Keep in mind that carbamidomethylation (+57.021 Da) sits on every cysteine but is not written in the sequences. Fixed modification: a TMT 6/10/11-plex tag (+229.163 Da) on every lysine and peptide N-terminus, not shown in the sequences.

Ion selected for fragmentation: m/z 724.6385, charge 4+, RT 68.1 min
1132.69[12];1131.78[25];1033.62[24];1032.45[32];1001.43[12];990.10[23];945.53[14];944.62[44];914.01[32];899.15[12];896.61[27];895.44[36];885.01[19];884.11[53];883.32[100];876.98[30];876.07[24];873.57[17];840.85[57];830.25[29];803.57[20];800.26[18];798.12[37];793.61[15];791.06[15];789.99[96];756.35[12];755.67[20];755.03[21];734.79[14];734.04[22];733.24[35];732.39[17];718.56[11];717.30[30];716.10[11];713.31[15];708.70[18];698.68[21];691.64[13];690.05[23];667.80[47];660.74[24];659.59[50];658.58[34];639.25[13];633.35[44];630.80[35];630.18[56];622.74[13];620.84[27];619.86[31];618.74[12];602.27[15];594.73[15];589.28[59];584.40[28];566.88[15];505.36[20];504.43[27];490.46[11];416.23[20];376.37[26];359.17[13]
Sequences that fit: none found

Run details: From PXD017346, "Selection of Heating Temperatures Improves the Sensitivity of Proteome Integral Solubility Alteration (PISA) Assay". Sample origin: Homo sapiens. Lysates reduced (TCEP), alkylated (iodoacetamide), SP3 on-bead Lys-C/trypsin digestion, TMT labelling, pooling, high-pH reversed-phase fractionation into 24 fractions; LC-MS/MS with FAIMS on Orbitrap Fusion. The sample: material: cell line lysate. For digestion, trypsin was used. The peptide ions were fragmented by CID; the mass spectrometer was Orbitrap Fusion. Fragment masses are of low resolution, good to about 0.5 m/z.